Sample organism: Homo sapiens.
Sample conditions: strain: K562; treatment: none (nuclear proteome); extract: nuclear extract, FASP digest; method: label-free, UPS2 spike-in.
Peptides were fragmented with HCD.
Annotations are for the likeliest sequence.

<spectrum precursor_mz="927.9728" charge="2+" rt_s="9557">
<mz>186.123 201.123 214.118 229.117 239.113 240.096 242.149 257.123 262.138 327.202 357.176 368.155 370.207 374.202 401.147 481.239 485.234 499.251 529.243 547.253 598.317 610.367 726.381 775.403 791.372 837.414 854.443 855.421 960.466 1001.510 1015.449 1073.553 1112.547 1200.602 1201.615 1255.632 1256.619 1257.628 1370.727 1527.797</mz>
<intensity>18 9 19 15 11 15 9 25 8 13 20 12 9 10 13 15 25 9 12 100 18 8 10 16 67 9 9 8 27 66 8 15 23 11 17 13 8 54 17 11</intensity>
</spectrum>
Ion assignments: 547.253 (y5); 791.372 (y7); 1001.510 (y9); 1257.628 (y12); 485.234 (b4); 257.123 (internal QQ); 1112.547 (y10-NH3); 357.176 (b3); 598.317 (b5); 229.117 (b2); 401.147 (internal PGMD); 529.243 (y5-H2O); 1200.602 (y11); 726.381 (b7); 854.443 (b8); 242.149 (internal QL); 370.207 (internal QQL); 201.123 (a2); 837.414 (b8-NH3); 499.251 (internal EQQL); 262.138 (y2)
Suggested sequence: VEQQLGAQPLPFPGMDK
Estimated confidence: high, 99%
Elemental formula: C83H131N21O25S | Mass error: -1.9 ppm | Source protein: Cleavage and polyadenylation specificity factor subunit 4 (CPSF4, O95639) | Species: Homo sapiens | Measured neutral mass: 1853.931 Da | Order not shown by the fragments: V1-E2, P9-L10, P11-F12, P13-M15, D16-K17